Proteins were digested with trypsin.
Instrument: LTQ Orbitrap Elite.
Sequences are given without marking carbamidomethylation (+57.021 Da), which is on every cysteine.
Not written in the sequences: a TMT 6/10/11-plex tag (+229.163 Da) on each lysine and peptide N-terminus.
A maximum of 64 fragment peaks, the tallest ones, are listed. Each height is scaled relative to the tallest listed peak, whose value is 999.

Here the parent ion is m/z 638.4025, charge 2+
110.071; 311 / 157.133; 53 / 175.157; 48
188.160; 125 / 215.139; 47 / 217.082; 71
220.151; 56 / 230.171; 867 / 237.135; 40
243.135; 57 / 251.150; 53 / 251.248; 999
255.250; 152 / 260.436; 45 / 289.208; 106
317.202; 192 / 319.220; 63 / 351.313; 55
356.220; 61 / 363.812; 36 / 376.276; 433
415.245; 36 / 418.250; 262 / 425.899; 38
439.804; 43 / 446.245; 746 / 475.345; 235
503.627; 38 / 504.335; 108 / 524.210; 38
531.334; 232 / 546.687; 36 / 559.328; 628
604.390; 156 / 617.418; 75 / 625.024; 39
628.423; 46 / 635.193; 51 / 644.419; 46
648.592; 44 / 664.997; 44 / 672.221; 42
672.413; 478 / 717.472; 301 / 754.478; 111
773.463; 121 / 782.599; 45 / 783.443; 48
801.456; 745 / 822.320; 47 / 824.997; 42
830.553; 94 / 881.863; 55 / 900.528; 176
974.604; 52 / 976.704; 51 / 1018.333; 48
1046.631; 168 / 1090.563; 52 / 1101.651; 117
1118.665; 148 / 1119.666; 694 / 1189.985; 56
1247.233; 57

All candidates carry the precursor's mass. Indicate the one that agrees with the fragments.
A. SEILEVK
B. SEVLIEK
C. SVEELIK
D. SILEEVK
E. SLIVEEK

Chosen: A (SEILEVK). Number of matched b and y ions: 11 for A, 5 for B, 3 for C, 7 for D and 3 for E.

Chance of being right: 99%
Fragment annotation: 230.171 (intact tag), 446.245 (b2), 801.456 (b5), 559.328 (b3), 672.413 (b4), 376.276 (y1), 717.472 (y4), 418.250 (a2), 475.345 (y2), 531.334 (a3), 317.202 (b1), 900.528 (b6), 604.390 (y3), 773.463 (a5), 289.208 (a1), 830.553 (y5), 356.220 (int EIL), 243.135 (int EI), 783.443 (b5-H2O), 215.139 (int EI-CO), 644.419 (a4)